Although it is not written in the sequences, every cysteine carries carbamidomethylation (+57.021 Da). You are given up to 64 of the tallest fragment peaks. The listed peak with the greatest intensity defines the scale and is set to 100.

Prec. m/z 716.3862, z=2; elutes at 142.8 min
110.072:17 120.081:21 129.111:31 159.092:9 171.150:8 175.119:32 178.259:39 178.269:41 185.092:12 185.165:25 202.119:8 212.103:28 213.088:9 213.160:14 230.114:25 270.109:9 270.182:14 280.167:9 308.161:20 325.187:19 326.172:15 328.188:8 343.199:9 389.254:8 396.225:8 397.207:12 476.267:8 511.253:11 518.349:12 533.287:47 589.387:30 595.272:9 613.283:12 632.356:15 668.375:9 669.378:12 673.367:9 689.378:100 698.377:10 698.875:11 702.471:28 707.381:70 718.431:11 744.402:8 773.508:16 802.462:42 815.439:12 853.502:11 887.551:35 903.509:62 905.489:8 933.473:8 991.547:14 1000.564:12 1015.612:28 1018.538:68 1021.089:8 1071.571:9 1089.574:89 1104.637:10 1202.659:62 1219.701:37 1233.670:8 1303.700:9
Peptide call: QTIADTLGVGGIMR 0.99
Mods: none
Theoretical neutral mass: 1430.7551 Da
Share of listed intensity explained: 55%
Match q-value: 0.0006
Source protein: Alpha-galactosidase (Melibiase) protein (agaL2, Q2K086)
Species: Rhizobium etli
Stretches of unproven order: G11-M13
Labelled peaks:
175.119: y1
476.267: y4
533.287: y5
632.356: y6
689.378: y7
802.462: y8
903.509: y9
1018.538: y10
1089.574: y11
1202.659: y12
1303.700: y13
230.114: b2
343.199: b3
1071.571: y11-H2O
212.103: b2-H2O
213.088: b2-NH3
325.187: b3-H2O
326.172: b3-NH3
396.225: b4-H2O
397.207: b4-NH3
511.253: b5-H2O
613.283: b6-NH3
202.119: a2
707.381: parent-H2O++
270.182: int. LGV

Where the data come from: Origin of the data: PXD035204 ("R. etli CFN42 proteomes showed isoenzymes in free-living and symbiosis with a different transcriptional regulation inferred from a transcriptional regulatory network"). Taxon: Rhizobium etli CFN 42. Recorded for this sample: strain: CFN42; material: free-living cells; setting: free-living culture; time: 6 h growth; medium: minimal medium with ammonium chloride and succinate. The digest was prepared with trypsin. The fragmentation method was HCD, and the measurements were made on LTQ.